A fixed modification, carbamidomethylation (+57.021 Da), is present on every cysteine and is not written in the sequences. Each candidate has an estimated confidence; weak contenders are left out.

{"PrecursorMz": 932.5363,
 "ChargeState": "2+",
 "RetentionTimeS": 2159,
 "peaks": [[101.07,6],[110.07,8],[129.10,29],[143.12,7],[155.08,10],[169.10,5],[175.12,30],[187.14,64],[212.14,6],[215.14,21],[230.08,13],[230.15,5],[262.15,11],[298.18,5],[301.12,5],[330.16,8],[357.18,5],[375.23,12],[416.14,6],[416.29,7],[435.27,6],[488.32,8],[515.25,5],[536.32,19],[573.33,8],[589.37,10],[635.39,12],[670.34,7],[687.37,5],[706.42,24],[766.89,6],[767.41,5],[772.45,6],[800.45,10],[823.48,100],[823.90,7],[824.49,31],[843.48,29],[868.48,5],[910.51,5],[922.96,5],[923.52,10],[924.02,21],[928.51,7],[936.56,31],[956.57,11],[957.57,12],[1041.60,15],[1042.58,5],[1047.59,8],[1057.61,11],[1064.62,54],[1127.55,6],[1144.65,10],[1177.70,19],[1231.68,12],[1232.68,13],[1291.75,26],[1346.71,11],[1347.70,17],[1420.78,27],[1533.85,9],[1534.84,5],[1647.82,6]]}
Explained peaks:
175.12: y1
262.15: y2
375.23: y3
488.32: y4
589.37: y5
823.48: y7
936.56: y8
1064.62: y9
1177.70: y10
1291.75: y11
1420.78: y12
1533.85: y13
868.48: y15^2
230.15: b2
573.33: b5
687.37: b6
800.45: b7
928.51: b8
1041.60: b9
1047.59: y9-NH3
212.14: b2-H2O
670.34: b6-NH3
772.45: a7
923.52: precursor-H2O^2
924.02: precursor-NH3^2
187.14: internal-TI-CO
215.14: internal-TI
357.18: internal-IEN
101.07: immonium Q
110.07: immonium H
Peptide call: KTTIENIQLPHTLLSR
Estimated confidence: 99%
Modifications: none | Backbone bonds with an ion: 14 of 15 | From protein: DNA replication licensing factor MCM4 (MCM4, P33991) | Location: 628-643 | Protein's organism: Homo sapiens | Precursor neutral mass: 1863.058 Da | Order not shown by the fragments: P10-H11

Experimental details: The specimen is from Homo sapiens. Conditions of this sample: run type: fraction series; strain: HCCLM3; material: cells; health: hepatocellular carcinoma; method: Q Exactive, data-dependent LC-MS/MS. The technique used to fragment the peptides was HCD.